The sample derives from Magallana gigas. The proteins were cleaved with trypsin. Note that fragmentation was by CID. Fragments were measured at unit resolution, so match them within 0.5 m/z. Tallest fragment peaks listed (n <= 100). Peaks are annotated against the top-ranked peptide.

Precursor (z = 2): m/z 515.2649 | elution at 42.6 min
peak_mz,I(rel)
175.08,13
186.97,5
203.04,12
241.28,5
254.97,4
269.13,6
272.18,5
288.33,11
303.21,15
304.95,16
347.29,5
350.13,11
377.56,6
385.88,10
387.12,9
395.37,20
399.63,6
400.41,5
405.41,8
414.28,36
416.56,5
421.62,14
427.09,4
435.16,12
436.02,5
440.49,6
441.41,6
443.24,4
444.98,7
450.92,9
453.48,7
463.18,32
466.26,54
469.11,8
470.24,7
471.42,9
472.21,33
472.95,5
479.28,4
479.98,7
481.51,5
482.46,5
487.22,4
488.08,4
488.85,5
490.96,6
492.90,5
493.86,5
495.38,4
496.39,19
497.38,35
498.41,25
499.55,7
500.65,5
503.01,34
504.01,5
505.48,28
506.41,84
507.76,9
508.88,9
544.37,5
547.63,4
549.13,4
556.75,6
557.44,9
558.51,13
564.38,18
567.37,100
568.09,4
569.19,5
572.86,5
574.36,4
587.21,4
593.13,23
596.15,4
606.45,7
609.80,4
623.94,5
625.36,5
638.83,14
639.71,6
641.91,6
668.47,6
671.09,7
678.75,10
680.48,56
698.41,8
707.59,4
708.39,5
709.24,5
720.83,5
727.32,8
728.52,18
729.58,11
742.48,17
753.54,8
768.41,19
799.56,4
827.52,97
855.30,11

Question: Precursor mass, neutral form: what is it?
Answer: 1028.515 Da, from (m/z − 1.00728) × 2.

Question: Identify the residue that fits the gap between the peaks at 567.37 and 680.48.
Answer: Observed difference: 113.11. Matching residue: leucine or isoleucine (L/I). Residue mass: 113.08.

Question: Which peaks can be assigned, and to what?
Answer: 303.21 is y2 +QR, 466.26 is y3 +Y, 567.37 is y4 +T, 680.48 is y5 +I, 827.52 is y6 +F, 414.28 is y6 2+, 203.04 is b2 +AM, 350.13 is b3 +F, 463.18 is b4 +I, 564.38 is b5 +T, 727.32 is b6 +Y, 175.08 is y1 or a2, 506.41 is precursor-H2O 2+

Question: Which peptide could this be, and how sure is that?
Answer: AMFITYQR (secure)

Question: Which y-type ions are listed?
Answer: y2, y3, y4, y5 and y6.